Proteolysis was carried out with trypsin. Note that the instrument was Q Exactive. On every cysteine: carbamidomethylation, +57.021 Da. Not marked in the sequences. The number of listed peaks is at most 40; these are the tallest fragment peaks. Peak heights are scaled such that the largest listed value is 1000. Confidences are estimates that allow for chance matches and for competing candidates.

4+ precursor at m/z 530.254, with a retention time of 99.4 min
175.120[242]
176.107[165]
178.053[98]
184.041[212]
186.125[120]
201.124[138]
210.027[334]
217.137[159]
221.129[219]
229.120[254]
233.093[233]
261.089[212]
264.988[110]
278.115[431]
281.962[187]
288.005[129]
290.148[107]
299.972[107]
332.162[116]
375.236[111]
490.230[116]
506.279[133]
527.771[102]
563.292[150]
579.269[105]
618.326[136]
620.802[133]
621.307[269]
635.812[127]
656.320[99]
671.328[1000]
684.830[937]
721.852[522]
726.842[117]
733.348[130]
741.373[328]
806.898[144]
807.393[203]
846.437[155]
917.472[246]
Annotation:
| m/z | ion |
|---|---|
| 175.120 | y1 +R |
| 290.148 | y2 +D |
| 490.230 | y4 +AE |
| 618.326 | y5 +K |
| 733.348 | y6 +D |
| 846.437 | y7 +I |
| 917.472 | y8 +A |
| 527.771 | y9++ +H |
| 563.292 | y10++ +A |
| 620.802 | y11++ +D |
| 656.320 | y12++ +A |
| 684.830 | y13++ +G |
| 741.373 | y14++ +I |
| 806.898 | y15++ +M |
| 278.115 | b2 +YN |
| 261.089 | b2-NH3 |
| 201.124 | int. VE-CO |
| 229.120 | int. VE |
| 807.393 | y15++ isotope |
Candidates:
- YNVEMIGADAHAIDKAEDR [99%]
Calculated monoisotopic mass: 2116.9848 Da | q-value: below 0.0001 | Observed mass: 2116.987 Da | Residues the ladder does not order: Y1-N2, V3-E4, A16-E17